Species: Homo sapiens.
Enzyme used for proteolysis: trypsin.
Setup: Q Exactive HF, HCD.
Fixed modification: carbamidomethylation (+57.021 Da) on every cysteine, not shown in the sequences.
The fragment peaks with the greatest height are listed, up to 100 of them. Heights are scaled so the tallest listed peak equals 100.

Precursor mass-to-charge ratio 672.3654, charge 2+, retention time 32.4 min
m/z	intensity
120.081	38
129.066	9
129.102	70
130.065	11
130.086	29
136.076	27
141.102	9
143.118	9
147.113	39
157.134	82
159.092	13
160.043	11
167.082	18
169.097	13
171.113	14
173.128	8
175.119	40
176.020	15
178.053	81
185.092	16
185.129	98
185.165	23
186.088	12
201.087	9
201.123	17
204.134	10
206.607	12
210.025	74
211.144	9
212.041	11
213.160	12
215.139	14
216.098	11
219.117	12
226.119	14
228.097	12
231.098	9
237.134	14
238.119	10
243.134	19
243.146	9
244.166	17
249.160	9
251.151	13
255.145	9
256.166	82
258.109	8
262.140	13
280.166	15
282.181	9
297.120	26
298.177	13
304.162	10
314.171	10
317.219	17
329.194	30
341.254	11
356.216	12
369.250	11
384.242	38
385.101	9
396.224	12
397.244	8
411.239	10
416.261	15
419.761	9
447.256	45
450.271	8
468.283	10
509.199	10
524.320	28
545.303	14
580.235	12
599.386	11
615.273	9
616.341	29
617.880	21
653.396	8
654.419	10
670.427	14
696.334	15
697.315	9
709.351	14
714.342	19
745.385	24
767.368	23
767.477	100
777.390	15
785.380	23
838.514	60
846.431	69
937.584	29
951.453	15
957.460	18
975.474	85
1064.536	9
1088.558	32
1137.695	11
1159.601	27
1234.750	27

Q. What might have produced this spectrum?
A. ALAIETEAELQR, very strong, 99%

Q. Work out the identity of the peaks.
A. 157.134 [a2], 175.119 [y1], 185.129 [b2], 256.166 [b3], 314.171 [int(AIE)], 341.254 [a4], 369.250 [b4], 416.261 [y3], 545.303 [y4], 616.341 [y5], 745.385 [y6], 846.431 [y7], 957.460 [y8-H2O], 975.474 [y8], 1088.558 [y9], 1159.601 [y10]

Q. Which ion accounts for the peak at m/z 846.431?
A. Assignment for m/z 846.431: y7, i.e. the last 7 residues (TEAELQR), charge 1+.

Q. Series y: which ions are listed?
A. y1, y3, y4, y5, y6, y7, y8, y9 and y10.

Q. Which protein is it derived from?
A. Major vault protein (MVP, Q14764), residues 750 to 761.

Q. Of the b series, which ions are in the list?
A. b2, b3 and b4.